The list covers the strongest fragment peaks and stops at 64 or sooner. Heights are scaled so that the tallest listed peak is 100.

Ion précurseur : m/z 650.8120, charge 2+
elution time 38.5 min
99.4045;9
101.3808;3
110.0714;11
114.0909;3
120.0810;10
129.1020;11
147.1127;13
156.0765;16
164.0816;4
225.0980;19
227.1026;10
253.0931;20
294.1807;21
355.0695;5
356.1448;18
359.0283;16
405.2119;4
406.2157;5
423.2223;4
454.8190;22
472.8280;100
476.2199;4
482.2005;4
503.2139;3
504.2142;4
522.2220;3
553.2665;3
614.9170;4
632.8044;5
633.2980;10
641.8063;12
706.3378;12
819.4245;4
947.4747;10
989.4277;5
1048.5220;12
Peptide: DHTGALGPEEFK
Posterior probability: 0.99
Modified residues: none | Backbone bonds with an ion: 7 of 11 | Measured neutral mass: 1299.609 Da
Peak annotations:
* 110.0714 = imm. H
* 120.0810 = imm. F
* 129.1020 = y1-H2O
* 147.1127 = y1
* 225.0980 = a2
* 253.0931 = b2
* 294.1807 = y2
* 356.1448 = int(PEE)
* 405.2119 = y3-H2O
* 423.2223 = y3
* 482.2005 = b5
* 503.2139 = int(PEEF)
* 641.8063 = p-H2O(2+)
* 706.3378 = y6
* 819.4245 = y7
* 947.4747 = y9
* 989.4277 = b10-H2O
* 1048.5220 = y10

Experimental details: Sample: Xenopus laevis. Digestion was done with trypsin. Data acquired on Q Exactive Plus.